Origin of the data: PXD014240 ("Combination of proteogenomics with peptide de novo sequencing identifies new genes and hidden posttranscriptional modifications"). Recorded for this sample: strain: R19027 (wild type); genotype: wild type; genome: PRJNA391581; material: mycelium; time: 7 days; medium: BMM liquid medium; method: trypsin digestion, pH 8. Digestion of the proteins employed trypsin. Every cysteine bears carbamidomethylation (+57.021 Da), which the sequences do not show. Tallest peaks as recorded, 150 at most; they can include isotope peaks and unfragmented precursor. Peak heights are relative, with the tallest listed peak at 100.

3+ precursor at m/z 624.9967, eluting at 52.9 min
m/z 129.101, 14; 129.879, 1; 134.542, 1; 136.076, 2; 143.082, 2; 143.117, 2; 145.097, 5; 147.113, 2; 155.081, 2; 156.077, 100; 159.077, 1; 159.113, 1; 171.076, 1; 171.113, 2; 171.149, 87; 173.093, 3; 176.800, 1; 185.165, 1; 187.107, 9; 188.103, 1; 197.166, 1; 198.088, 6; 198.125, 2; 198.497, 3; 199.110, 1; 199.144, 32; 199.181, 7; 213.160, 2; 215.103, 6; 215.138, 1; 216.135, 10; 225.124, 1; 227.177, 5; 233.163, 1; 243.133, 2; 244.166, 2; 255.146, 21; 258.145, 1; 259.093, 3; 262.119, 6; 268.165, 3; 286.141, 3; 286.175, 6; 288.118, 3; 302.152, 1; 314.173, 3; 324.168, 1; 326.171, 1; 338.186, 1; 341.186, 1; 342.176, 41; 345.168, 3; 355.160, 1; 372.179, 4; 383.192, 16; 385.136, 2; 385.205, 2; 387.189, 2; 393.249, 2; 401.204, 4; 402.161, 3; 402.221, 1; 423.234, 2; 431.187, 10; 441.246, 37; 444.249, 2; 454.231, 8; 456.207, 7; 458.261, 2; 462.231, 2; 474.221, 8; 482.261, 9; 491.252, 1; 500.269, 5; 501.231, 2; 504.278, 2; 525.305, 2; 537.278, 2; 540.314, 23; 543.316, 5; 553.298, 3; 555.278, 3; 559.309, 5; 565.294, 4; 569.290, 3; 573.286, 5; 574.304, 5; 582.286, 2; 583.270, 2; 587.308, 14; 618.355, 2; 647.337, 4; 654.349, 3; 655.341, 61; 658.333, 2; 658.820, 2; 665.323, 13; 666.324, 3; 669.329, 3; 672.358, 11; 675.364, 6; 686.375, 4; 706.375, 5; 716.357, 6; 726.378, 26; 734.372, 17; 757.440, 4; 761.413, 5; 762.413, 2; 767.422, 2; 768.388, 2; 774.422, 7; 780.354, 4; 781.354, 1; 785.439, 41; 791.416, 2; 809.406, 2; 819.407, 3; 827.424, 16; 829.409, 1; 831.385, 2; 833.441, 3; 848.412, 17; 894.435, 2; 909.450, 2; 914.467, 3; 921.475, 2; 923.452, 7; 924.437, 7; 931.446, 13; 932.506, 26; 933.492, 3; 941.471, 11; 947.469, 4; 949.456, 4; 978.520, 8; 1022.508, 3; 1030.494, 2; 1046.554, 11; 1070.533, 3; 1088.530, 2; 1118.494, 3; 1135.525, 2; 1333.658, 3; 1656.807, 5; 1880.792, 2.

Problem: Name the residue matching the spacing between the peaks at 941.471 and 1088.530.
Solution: That is a gap of 147.059, so it matches phenylalanine (F) (residue mass 147.068).

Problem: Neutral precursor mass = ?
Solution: 1871.968 Da, which is the difference m/z − 1.00728 multiplied by 3.

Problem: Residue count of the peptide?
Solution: Residues: 17.

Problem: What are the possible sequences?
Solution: VVSKEELFNTADVVSVH
Probability: 99%

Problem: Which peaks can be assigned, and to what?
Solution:
- y1, 156.077
- a2, 171.149
- y6, 655.341
- y3, 342.176
- b7, 785.439
- y4, 441.246
- b2, 199.144
- y7, 726.378
- b8, 932.506
- y5, 540.314
- y2, 255.146
- y8, 827.424
- b9, 1046.554
- b6, 672.358
- y9, 941.471
- SK internal, 216.135
- VS internal, 187.107
- SKEE internal, 474.221
- y9-H2O, 923.452
- y9-NH3, 924.437
- FN internal, 262.119
- b3, 286.175
- DV internal, 215.103
- KEEL internal, 500.269
- TA-CO internal, 145.097
- b5, 543.316
- b10(2+), 574.304
- y15-H2O, 1656.807
- a7, 757.440
- DVVS internal, 401.204
- b10-H2O(2+), 565.294
- EEL internal, 372.179
- b6-H2O, 654.349
- b12, 1333.658
- y10-H2O, 1070.533
- NTAD internal, 402.161
- DVV internal, 314.173
- EE internal, 259.093
- TAD internal, 288.118
- ADV internal, 286.141
- b3-H2O, 268.165
- TA internal, 173.093
- EL internal, 243.133
- y10, 1088.530
- b12-H2O(2+), 658.333
- VSKE internal, 444.249
- KEE internal, 387.189
- TA-H2O internal, 155.081
- b12-NH3(2+), 658.820
- b7-H2O, 767.422
- y9-H2O(2+), 462.231
- y4-H2O, 423.234
- b5-H2O, 525.305
- SK-H2O internal, 198.125
- KE internal, 258.145
- y3-H2O, 324.168
- EL-CO internal, 215.138
- VS-CO internal, 159.113
- EL-H2O internal, 225.124
- y15-NH3(2+), 829.409